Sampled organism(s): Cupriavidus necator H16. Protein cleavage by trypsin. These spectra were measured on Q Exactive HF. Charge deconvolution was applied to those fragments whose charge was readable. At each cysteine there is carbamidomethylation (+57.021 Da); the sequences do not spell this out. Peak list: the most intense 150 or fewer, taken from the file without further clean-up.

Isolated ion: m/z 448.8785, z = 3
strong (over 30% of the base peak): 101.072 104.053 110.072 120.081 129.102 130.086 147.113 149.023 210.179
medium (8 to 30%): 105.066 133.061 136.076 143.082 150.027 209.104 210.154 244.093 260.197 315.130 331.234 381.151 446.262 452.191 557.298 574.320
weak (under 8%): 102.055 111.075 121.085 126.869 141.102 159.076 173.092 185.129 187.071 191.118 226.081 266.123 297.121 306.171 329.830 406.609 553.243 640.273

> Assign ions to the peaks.
m/z 101.072: immonium Q
m/z 104.053: immonium M
m/z 110.072: immonium H
m/z 111.075: immonium H isotope
m/z 129.102: y1-18
m/z 130.086: y1-17
m/z 147.113: y1
m/z 159.076: int DA-28
m/z 173.092: int AT
m/z 185.129: int AL
m/z 187.071: int DA
m/z 209.104: int HA
m/z 226.081: b2-18
m/z 244.093: b2
m/z 260.197: y2
m/z 266.123: int QH
m/z 315.130: int QDA
m/z 331.234: y3
m/z 381.151: b3
m/z 446.262: y4
m/z 452.191: b4
m/z 557.298: y5-17
m/z 574.320: y5
m/z 640.273: b6

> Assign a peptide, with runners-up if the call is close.
DQHATSMQDALK
Reliability: 99%

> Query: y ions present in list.
y1, y2, y3, y4 and y5.

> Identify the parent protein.
Probable ferrisiderophore receptor protein, TonB dependent (PHG126, Q7WXJ8), residues 88 to 99 (not unique: other genes encoding it, 3).

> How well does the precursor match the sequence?
Calculation gives m/z 448.8786, hence an error of -0.2 ppm.